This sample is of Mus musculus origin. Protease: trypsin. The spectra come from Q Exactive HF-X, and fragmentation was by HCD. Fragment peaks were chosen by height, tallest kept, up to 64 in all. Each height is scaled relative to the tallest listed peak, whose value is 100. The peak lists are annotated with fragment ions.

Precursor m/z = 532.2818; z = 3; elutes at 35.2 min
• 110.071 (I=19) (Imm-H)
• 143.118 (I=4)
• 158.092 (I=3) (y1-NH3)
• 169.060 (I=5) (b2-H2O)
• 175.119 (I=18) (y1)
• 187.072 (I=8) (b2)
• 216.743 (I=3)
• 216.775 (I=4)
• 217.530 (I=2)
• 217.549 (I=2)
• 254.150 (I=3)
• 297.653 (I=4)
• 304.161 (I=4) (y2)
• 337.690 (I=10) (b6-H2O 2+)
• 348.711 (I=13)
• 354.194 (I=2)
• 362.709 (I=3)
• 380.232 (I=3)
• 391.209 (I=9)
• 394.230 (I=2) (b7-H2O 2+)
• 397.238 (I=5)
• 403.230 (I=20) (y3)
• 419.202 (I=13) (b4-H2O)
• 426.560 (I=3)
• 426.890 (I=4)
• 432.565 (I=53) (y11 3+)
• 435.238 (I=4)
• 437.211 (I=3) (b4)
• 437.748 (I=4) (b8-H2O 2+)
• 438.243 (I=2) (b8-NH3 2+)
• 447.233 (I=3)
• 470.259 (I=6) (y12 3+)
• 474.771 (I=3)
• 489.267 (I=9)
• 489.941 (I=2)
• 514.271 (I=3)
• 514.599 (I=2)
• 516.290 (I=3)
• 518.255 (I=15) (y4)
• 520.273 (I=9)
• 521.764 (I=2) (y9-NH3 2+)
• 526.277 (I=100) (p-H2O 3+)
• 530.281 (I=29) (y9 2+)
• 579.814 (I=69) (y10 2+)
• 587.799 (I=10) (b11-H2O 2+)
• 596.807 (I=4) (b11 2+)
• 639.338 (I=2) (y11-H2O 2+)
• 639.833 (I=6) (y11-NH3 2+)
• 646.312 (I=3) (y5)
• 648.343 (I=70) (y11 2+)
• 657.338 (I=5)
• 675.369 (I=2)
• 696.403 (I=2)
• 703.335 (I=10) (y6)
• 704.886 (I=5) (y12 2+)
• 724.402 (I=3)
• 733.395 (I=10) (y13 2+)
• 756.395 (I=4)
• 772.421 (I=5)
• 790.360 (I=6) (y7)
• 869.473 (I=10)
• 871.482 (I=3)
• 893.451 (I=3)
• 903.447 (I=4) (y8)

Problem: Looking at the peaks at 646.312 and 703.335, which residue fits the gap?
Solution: Between the peaks lies a gap of 57.023, matching glycine (G), for which the residue mass is 57.021.

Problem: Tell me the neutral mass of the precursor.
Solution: Mass (neutral) 1593.824 Da, computed as (m/z − 1.00728) × 3.

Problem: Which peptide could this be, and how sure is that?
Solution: EGIHVRLSGQDVER
Estimated probability: 0.99
Likely interfering peptide: DRKNPLPPSVGVADK (3+, m/z 531.63): y5 489.267, b4 514.271, y7 675.369, y8 772.421, y9 869.473